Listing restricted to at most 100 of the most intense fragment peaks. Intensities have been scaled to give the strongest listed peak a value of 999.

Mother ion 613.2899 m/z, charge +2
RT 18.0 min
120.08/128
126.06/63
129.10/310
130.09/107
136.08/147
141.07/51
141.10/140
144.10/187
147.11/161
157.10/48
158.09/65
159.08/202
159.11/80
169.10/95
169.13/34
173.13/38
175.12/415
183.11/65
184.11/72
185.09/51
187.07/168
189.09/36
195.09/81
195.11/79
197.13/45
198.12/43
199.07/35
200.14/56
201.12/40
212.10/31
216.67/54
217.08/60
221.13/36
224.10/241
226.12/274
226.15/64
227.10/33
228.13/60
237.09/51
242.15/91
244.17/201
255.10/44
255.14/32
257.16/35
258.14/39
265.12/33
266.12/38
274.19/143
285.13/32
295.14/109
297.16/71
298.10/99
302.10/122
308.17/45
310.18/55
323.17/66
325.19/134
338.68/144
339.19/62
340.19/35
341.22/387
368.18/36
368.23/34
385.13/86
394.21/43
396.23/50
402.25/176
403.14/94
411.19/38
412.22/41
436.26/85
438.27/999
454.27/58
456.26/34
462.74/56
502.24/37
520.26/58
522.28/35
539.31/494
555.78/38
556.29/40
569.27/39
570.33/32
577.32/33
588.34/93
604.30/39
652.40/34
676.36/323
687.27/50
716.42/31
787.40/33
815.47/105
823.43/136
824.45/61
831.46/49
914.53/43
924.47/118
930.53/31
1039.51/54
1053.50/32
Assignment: DADTFHHQVR
Match confidence: 0.99
Mods: none | Precursor mass error: +1.4 ppm | Observed mass: 1224.565 Da | Cleavage: one end was not made by the enzyme | Residues whose order the peaks leave open: none
Peak labels: 175.12 y1+, 274.19 y2+, 402.25 y3+, 539.31 y4+, 676.36 y5+, 338.68 y5++, 823.43 y6+, 412.22 y6++, 924.47 y7+, 462.74 y7++, 1039.51 y8+, 520.26 y8++, 555.78 y9++, 187.07 b2+, 302.10 b3+, 403.14 b4+, 687.27 b6+, 158.09 y1-NH3+, 257.16 y2-NH3+, 522.28 y4-NH3+, 385.13 b4-H2O+, 159.08 a2+, 120.08 immonium F, 556.29 y9++ iso1

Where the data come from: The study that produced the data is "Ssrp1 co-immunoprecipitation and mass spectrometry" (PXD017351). Organism of origin: Mus musculus. Recorded for this sample: strain: E14 embryonic stem cells; material: cells; treatment: control: 3HA tag only (empty pCAG-3HA); extract: anti-HA immunoprecipitation. enzyme=trypsin. Acquisition details: instrument Q Exactive, fragmentation HCD.